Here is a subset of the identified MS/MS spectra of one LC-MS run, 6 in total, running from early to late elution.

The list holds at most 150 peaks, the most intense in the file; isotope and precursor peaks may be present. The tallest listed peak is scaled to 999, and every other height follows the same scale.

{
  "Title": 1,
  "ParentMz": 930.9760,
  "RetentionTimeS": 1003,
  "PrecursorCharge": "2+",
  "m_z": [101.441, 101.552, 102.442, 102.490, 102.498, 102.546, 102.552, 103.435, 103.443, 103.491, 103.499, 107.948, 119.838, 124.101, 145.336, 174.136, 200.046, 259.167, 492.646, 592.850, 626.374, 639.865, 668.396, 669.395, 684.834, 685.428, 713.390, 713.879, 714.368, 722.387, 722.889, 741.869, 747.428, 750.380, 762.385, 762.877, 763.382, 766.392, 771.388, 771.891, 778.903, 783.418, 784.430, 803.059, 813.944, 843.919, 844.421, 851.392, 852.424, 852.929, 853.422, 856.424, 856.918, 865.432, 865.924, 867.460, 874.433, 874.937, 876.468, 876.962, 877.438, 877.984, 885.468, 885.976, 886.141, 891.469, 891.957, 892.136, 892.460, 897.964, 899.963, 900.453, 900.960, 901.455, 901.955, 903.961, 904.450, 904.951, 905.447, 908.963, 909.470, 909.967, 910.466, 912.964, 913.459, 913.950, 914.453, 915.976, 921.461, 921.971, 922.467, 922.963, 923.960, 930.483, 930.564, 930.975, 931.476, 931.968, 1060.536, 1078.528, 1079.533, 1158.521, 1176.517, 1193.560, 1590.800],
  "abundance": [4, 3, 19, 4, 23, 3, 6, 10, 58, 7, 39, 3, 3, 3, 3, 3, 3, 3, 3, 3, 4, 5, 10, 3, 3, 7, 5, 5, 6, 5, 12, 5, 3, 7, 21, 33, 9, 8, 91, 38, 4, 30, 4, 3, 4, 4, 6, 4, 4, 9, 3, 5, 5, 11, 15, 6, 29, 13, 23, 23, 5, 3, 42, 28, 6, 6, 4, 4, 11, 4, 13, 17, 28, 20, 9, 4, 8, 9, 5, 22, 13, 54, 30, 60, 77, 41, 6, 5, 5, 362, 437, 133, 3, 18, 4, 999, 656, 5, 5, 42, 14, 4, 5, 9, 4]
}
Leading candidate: RNQIRDARKAC(cam)GDSTL - probable, 90%
Share of listed intensity explained: 75%
Ion assignments: 668.40 b5; 669.40 b5+i; 713.88 b12²⁺; 762.39 b13-H2O²⁺; 762.88 b13-NH3²⁺; 763.38 b13-NH3²⁺+i; 766.39 b6-NH3; 771.39 b13²⁺; 771.89 b13²⁺+i; 783.42 b6; 843.92 y15-H2O²⁺; 844.42 y15-NH3²⁺; 851.39 y8; 852.93 y15²⁺; 856.42 b15-H2O²⁺; 856.92 b15-H2O²⁺+i; 865.43 b15²⁺; 921.97 prec-H2O²⁺; 922.47 prec-H2O²⁺+i; 922.96 prec-H2O²⁺+2i; 930.98 prec²⁺; 931.48 prec²⁺+i; 1060.54 y10-H2O; 1078.53 y10; 1079.53 y10+i; 1176.52 y11-NH3; 1193.56 y11; 1590.80 y14

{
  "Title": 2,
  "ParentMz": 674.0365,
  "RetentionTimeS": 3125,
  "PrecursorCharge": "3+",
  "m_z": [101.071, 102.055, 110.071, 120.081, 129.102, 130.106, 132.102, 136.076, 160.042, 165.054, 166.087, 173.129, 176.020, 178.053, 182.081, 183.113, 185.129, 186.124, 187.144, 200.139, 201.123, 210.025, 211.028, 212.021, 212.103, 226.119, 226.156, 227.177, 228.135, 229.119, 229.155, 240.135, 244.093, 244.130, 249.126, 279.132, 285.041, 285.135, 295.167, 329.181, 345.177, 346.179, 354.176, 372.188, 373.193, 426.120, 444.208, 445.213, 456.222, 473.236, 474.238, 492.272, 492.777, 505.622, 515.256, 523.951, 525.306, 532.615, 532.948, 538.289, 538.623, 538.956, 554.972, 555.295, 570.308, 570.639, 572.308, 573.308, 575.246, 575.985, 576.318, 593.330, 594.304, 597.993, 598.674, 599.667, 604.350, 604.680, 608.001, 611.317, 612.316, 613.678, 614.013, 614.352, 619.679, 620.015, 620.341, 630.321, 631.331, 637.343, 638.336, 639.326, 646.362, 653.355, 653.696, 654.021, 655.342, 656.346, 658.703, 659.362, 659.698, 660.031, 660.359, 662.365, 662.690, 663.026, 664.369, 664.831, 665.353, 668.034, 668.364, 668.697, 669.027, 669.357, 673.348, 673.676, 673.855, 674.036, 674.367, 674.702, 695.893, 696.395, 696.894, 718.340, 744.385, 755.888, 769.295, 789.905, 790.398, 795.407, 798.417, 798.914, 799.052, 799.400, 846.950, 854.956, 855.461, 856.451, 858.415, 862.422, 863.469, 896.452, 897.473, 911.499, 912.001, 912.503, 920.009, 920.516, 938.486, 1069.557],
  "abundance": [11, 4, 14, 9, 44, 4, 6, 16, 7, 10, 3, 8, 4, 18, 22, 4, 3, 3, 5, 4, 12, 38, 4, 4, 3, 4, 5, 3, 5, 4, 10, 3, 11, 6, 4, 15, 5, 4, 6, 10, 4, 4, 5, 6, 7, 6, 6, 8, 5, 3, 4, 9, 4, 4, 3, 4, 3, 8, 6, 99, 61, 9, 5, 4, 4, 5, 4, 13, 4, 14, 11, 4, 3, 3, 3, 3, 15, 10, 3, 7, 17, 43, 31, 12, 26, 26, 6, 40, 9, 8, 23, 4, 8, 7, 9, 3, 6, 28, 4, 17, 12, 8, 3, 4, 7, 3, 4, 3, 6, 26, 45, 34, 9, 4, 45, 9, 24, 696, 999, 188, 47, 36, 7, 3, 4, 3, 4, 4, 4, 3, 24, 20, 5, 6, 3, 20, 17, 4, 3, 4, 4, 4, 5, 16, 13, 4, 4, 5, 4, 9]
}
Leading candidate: KTERDVSVRQRAADLLY - probable, 90%
Share of listed intensity explained: 68%
Ion assignments: 101.07 immonium Q; 102.06 immonium E; 136.08 immonium Y; 182.08 y1; 295.17 y2; 594.30 y5; 612.32 b5-H2O; 630.32 b5; 637.34 y11-H2O²⁺; 646.36 y11²⁺; 665.35 y6; 668.03 prec-H2O³⁺; 668.36 prec-NH3³⁺; 668.70 prec-NH3³⁺+i; 669.03 prec-NH3³⁺+2i; 669.36 prec-NH3³⁺+3i; 674.04 prec³⁺; 674.37 prec³⁺+i; 674.70 prec³⁺+2i; 695.89 y12²⁺; 696.40 y12²⁺+i; 696.89 y12²⁺+2i; 798.42 b7-H2O; 799.40 b7-NH3; 854.96 b15-NH3²⁺; 855.46 b15-NH3²⁺+i; 863.47 b15²⁺; 897.47 b8-H2O; 911.50 b16-NH3²⁺; 912.00 b16-NH3²⁺+i; 912.50 b16-NH3²⁺+2i; 920.01 b16²⁺; 920.52 b16²⁺+i

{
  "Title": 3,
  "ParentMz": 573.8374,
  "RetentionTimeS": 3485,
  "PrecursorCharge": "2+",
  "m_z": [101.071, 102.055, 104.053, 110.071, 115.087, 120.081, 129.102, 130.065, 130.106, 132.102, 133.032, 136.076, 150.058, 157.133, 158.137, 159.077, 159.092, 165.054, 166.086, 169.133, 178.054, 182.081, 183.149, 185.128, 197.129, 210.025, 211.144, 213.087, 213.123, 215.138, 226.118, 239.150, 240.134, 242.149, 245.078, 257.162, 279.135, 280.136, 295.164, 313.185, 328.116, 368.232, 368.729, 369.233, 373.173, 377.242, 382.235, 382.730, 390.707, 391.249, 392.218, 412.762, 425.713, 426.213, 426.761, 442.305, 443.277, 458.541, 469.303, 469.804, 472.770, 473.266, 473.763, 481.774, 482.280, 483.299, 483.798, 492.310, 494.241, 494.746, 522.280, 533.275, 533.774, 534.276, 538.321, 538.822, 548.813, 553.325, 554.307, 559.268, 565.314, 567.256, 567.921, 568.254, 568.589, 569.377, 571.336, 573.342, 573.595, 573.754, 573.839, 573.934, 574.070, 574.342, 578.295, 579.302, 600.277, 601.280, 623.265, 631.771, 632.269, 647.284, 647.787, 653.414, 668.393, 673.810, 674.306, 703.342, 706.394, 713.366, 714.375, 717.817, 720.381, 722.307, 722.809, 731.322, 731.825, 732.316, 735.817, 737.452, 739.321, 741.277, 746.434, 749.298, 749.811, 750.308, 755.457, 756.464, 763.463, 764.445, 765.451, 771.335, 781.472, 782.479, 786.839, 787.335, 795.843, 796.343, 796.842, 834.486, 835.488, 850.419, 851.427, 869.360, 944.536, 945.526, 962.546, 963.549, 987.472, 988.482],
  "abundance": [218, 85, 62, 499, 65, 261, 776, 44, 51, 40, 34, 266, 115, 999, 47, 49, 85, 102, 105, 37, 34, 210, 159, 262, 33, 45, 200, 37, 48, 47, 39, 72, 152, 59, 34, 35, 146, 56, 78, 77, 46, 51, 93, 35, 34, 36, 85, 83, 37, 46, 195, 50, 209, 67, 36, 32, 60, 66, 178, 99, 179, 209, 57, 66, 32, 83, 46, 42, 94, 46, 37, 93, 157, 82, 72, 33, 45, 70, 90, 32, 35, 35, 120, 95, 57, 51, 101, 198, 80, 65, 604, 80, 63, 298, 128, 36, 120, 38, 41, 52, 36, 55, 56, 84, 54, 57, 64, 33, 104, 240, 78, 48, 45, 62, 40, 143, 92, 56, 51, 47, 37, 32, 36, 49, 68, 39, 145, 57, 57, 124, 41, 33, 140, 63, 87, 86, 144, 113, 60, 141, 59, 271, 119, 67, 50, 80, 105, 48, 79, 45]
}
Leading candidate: AIQKKWPLY - secure, 99%
Share of listed intensity explained: 34%
Ion assignments: 101.07 immonium Q; 136.08 immonium Y; 157.13 a2; 158.14 a2+i; 159.09 immonium W; 182.08 y1; 185.13 b2; 295.16 y2; 313.19 b3; 392.22 y3; 426.76 b7²⁺; 443.28 int KKW; 473.27 y7-NH3²⁺; 473.76 y7-NH3²⁺+i; 481.77 y7²⁺; 482.28 y7²⁺+i; 483.30 b8²⁺; 483.80 b8²⁺+i; 538.32 y8²⁺; 538.82 y8²⁺+i; 569.38 b5; 571.34 int QKKW; 573.84 prec²⁺; 574.34 prec²⁺+i; 578.30 y4; 579.30 y4+i; 706.39 y5; 737.45 b6-H2O; 755.46 b6; 756.46 b6+i; 834.49 y6; 835.49 y6+i; 945.53 y7-NH3; 962.55 y7; 963.55 y7+i

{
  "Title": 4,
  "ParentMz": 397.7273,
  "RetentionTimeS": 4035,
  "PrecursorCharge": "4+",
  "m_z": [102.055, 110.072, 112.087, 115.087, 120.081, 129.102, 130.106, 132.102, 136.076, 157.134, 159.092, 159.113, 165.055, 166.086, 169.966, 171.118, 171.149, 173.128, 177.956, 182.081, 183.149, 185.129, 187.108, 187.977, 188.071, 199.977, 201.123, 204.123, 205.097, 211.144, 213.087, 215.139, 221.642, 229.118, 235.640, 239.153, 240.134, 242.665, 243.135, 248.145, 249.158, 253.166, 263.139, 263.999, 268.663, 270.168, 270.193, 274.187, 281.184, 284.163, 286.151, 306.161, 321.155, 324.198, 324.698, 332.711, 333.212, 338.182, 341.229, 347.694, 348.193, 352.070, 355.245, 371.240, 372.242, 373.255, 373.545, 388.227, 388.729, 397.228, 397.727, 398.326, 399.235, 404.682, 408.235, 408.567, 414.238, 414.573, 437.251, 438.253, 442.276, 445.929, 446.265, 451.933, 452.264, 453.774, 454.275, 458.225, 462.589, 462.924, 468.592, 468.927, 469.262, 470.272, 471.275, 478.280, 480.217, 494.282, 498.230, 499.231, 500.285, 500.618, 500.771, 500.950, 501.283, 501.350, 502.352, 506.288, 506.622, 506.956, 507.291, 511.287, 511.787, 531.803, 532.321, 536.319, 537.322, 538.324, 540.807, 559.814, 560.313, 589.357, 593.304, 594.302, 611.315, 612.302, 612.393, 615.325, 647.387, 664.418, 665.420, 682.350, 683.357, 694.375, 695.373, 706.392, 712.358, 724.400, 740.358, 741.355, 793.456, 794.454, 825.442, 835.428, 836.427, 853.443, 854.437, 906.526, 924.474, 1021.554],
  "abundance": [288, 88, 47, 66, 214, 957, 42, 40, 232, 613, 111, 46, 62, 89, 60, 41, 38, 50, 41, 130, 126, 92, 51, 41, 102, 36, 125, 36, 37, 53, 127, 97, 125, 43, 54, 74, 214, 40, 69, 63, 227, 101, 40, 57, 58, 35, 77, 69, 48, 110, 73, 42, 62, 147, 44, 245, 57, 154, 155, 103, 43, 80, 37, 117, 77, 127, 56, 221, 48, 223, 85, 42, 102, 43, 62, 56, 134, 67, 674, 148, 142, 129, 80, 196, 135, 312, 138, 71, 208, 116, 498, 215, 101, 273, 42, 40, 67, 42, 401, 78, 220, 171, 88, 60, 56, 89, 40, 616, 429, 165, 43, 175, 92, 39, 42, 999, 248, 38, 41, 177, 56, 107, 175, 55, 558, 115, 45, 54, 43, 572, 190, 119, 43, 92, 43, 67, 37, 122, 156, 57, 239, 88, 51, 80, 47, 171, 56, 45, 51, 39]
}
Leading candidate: ALREPDLEKVVRY - secure, 99%
Share of listed intensity explained: 55%
Ion assignments: 102.06 immonium E; 112.09 immonium R-NH3; 136.08 immonium Y; 157.13 a2; 171.12 b3²⁺; 182.08 y1; 185.13 b2; 201.12 int DL-CO; 213.09 int PD; 215.14 int LE-CO; 229.12 int DL; 235.64 b4²⁺; 243.14 int LE; 268.66 y4²⁺; 270.19 int LR; 284.16 b5²⁺; 286.15 int RE; 321.16 y2-NH3; 332.71 y5²⁺; 333.21 y5²⁺+i; 338.18 y2; 341.23 b3; 355.25 int VVR; 373.55 y9³⁺; 388.23 y6-H2O²⁺; 388.73 y6-H2O²⁺+i; 397.73 prec⁴⁺; 399.24 int LRE; 437.25 y3; 438.25 y3+i; 442.28 a4; 453.77 y7²⁺; 454.28 y7²⁺+i; 468.59 y11³⁺; 468.93 y11³⁺+i; 469.26 y11³⁺+2i; 470.27 b4; 471.28 b4+i; 498.23 int REPD; 499.23 int REPD+i; 506.29 y12³⁺; 506.62 y12³⁺+i; 506.96 y12³⁺+2i; 507.29 y12³⁺+3i; 511.29 y8²⁺; 511.79 y8²⁺+i; 536.32 y4; 537.32 y4+i; 538.32 y4+2i; 559.81 y9²⁺; 560.31 y9²⁺+i; 615.33 y10-H2O²⁺; 647.39 y5-NH3; 664.42 y5; 665.42 y5+i; 682.35 b6; 683.36 b6+i; 793.46 y6; 794.45 y6+i; 924.47 b8

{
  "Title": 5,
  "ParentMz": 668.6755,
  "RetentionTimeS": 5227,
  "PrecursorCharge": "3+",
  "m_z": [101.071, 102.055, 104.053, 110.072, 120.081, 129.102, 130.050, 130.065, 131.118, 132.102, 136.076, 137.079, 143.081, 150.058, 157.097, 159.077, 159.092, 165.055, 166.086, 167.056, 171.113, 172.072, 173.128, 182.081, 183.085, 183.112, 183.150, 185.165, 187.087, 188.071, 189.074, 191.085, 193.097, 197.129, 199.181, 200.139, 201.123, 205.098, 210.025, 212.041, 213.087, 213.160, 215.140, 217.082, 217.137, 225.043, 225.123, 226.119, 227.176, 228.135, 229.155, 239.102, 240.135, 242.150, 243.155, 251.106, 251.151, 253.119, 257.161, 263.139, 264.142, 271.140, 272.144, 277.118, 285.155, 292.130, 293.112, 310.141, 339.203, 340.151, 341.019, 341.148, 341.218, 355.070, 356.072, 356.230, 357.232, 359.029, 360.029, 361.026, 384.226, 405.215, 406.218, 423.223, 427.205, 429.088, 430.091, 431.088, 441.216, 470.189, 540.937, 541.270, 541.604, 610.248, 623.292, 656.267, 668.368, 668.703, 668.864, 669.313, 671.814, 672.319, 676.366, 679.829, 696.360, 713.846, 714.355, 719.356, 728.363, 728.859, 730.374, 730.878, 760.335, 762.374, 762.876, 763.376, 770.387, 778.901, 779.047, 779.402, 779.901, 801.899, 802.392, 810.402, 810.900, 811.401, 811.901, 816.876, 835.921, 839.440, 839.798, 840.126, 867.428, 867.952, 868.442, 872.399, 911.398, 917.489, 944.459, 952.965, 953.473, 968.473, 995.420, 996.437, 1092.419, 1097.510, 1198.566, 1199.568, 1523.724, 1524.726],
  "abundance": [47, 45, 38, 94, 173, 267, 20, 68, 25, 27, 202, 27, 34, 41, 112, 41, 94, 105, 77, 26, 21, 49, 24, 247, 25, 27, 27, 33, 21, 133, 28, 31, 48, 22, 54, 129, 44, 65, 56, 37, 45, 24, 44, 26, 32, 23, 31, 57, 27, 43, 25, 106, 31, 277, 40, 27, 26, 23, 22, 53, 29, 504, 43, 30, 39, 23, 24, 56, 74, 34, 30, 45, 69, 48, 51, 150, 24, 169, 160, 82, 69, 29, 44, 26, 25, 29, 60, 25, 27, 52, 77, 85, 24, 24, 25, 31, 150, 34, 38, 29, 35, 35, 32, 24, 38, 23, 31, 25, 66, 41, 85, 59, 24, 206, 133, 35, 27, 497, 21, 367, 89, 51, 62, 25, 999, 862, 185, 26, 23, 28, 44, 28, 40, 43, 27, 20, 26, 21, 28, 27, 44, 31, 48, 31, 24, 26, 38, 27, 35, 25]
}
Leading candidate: VGNLPPDITEEEM(ox)RKLF - secure, 99%
Share of listed intensity explained: 50%
Ion assignments: 102.06 immonium E; 104.05 immonium M; 120.08 immonium F; 129.10 a2; 157.10 b2; 166.09 y1; 271.14 b3; 272.14 b3+i; 285.16 int GNL; 356.23 a4; 357.23 a4+i; 384.23 b4; 423.22 int LPPD; 713.85 y11²⁺; 730.37 y12-CH4SO²⁺; 730.88 y12-CH4SO²⁺+i; 762.37 y12²⁺; 762.88 y12²⁺+i; 763.38 y12²⁺+2i; 778.90 y13-CH4SO²⁺; 779.40 y13-CH4SO²⁺+i; 779.90 y13-CH4SO²⁺+2i; 801.90 y13-H2O²⁺; 802.39 y13-NH3²⁺; 810.90 y13²⁺; 811.40 y13²⁺+i; 811.90 y13²⁺+2i; 839.44 y6; 867.43 y14²⁺; 944.46 y16-NH3²⁺; 952.97 y16²⁺; 953.47 y16²⁺+i; 968.47 y7; 1097.51 y8; 1198.57 y9; 1199.57 y9+i; 1523.72 y12; 1524.73 y12+i

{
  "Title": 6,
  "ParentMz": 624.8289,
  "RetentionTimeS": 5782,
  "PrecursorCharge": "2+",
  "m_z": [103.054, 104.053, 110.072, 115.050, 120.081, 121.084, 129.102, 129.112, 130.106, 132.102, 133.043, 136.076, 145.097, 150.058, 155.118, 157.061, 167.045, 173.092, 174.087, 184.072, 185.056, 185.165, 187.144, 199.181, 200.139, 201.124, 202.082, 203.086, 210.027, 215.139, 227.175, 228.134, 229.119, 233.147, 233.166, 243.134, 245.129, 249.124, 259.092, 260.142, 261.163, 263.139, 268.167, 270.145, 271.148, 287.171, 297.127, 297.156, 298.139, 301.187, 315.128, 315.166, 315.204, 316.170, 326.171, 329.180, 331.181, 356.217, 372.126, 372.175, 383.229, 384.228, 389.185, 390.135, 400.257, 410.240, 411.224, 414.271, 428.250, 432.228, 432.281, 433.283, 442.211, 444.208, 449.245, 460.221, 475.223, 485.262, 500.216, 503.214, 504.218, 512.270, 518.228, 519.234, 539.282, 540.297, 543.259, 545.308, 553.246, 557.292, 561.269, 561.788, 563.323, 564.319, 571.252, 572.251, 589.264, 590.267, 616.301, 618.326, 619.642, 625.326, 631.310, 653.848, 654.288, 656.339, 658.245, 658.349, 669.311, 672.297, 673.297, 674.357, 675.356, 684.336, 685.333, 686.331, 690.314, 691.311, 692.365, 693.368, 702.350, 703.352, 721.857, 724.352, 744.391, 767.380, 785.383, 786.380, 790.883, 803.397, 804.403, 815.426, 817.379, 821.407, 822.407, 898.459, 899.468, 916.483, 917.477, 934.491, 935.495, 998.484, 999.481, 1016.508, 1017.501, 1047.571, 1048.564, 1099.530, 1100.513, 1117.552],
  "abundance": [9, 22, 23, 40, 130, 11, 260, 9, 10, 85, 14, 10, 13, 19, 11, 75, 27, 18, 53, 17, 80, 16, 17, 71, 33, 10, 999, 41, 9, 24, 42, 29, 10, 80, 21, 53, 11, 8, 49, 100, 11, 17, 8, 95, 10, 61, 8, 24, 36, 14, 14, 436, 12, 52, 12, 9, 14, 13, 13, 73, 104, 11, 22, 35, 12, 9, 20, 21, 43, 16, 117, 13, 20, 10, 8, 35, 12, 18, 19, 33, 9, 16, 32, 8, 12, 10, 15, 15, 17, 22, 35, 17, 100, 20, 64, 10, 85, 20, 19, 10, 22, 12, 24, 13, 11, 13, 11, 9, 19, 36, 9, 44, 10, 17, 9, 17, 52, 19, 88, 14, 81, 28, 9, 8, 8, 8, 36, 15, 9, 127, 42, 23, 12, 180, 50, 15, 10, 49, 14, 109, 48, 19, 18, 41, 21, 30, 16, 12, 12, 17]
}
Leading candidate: SNLLEEMKATL - secure, 99%
Share of listed intensity explained: 66%
Ion assignments: 104.05 immonium M; 132.10 y1; 145.10 int AT-CO; 173.09 int AT; 174.09 a2; 184.07 b2-H2O; 185.06 b2-NH3; 199.18 int LL-CO; 200.14 int KA; 202.08 b2; 203.09 b2+i; 215.14 y2-H2O; 227.18 int LL; 228.13 int NL; 233.15 y2; 243.13 int LE; 259.09 int EE; 260.14 int MK; 287.17 a3; 297.16 b3-H2O; 298.14 b3-NH3; 301.19 int KAT; 315.17 b3; 316.17 b3+i; 331.18 int MKA; 356.22 int LLE; 372.18 int LEE; 389.19 int EMK; 390.14 int EEM; 400.26 a4; 410.24 b4-H2O; 411.22 b4-NH3; 414.27 y4-H2O; 428.25 b4; 432.23 int MKAT; 432.28 y4; 433.28 y4+i; 460.22 int EMKA; 485.26 int LLEE; 503.21 int LEEM; 504.22 int LEEM+i; 518.23 int EEMK; 519.23 int EEMK+i; 539.28 b5-H2O; 545.31 y5-H2O; 557.29 b5; 563.32 y5; 669.31 b6-NH3; 674.36 y6-H2O; 675.36 y6-H2O+i; 686.33 b6; 692.37 y6; 693.37 y6+i; 803.40 y7-H2O; 804.40 y7-H2O+i; 817.38 b7; 821.41 y7; 822.41 y7+i; 916.48 y8-H2O; 934.49 y8; 935.50 y8+i; 1016.51 b9; 1047.57 y9; 1117.55 b10

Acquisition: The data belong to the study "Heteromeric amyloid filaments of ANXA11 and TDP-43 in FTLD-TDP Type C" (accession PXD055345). The sample originates from Homo sapiens. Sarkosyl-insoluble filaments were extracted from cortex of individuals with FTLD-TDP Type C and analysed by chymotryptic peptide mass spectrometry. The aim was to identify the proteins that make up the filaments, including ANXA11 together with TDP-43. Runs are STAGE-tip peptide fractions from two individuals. The sample: material: prefrontal cortex, sarkosyl-insoluble filament extract; clinical group: FTLD-TDP type C; extract: sarkosyl-insoluble, chymotrypsin digest; fraction: 3. Peptides were produced with chymotrypsin as the protease. Precursors were fragmented using HCD; instrument: Q Exactive Plus.